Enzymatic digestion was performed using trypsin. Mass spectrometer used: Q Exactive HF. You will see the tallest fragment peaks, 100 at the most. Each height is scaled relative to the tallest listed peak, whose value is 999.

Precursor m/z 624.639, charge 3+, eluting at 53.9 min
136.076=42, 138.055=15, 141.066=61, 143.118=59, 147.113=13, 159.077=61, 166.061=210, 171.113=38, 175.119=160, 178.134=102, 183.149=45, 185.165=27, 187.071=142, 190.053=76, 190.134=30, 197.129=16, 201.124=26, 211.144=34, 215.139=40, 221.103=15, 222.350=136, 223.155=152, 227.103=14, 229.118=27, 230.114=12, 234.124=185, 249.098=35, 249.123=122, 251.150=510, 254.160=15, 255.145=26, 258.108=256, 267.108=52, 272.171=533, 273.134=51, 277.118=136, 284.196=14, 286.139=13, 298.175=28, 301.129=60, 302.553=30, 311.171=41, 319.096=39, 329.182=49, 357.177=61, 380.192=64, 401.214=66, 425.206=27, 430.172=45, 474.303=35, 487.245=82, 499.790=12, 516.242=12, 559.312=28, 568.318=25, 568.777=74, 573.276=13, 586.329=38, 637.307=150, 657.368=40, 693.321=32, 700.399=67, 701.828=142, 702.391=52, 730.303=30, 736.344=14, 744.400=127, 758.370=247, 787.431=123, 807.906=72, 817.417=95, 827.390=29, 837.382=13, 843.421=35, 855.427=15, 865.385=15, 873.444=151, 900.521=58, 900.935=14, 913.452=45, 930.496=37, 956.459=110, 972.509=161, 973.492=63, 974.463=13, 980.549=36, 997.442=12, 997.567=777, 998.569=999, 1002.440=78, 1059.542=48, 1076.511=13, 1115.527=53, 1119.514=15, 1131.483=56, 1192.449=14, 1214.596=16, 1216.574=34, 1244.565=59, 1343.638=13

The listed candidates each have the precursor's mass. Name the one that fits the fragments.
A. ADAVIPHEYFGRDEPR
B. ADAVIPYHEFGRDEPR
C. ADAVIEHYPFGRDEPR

C, namely ADAVIEHYPFGRDEPR. Matched b and y fragment ions: 13 for A, 13 for B and 17 for C.

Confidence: confident
Ion assignments: 272.171 (y2+); 258.108 (b3+); 758.370 (y12++); 175.119 (y1+); 637.307 (y10++); 701.828 (y11++); 187.071 (b2+); 956.459 (y8-NH3+); 487.245 (y8++); 568.777 (y9++); 807.906 (y13++); 401.214 (y3+); 380.192 (internal IEH); 973.492 (y8+); 159.077 (a2+); 357.177 (b4+); 329.182 (a4+); 430.172 (internal EHY); 136.076 (Imm-Y); 843.421 (y14++); 693.321 (y11-NH3++); 255.145 (y2-NH3+); 1119.514 (y9-NH3+); 254.160 (y2-H2O+); 284.196 (internal AVI); 900.935 (y15++); 736.344 (b13++); 573.276 (internal PFGRD); 286.139 (internal DAV); 516.242 (y4+); 230.114 (a3+)
Likely co-fragmented peptide: LHPLSPEVISR, 2+, precursor 624.36. Ions: 251.150 (b2+); 474.303 (y4+); 700.399 (y6+); 787.431 (y7+); 997.567 (y9+)